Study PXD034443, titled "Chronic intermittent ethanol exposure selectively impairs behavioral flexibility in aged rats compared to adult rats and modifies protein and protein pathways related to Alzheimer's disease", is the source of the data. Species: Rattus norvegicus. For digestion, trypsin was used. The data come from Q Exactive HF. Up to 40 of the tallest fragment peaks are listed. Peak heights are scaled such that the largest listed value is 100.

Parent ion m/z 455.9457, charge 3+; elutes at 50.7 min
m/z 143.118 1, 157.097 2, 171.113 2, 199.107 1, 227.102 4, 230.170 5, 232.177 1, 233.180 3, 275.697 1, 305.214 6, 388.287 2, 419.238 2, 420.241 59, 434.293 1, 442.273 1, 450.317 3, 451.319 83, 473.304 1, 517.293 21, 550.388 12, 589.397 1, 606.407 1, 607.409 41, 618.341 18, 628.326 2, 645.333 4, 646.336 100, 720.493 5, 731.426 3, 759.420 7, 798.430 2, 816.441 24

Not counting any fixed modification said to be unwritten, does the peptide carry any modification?
Yes. Reportable: a TMTpro tag on the N-terminus and a TMTpro tag on K7.

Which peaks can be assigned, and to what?
451.319 y1 +K(tmtpro), 550.388 y2 +V, 275.697 y2++, 607.409 y3 +G, 720.493 y4 +L, 420.241 b1 +(tmtpro)-D, 517.293 b2 +P, 646.336 b3 +E, 759.420 b4 +L, 816.441 b5 +G, 434.293 y1-NH3, 589.397 y3-H2O, 628.326 b3-H2O, 798.430 b5-H2O, 618.341 a3, 731.426 a4, 143.118 internal LG-CO, 157.097 internal GV, 171.113 internal LG, 199.107 internal PE-CO, 227.102 internal PE, 305.214 tag ion

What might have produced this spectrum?
1. (tmtpro)-DPELGVK(tmtpro): high

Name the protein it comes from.
Elongation factor Tu, mitochondrial (Tufm, P85834), residues 228 to 234 (other genes whose proteins hold it: 1).

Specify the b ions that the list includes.
b1, b2, b3, b4 and b5.

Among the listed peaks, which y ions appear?
y1, y2, y3 and y4.

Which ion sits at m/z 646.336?
m/z 646.336: b3, the first 3 residues (DPE), charge 1+.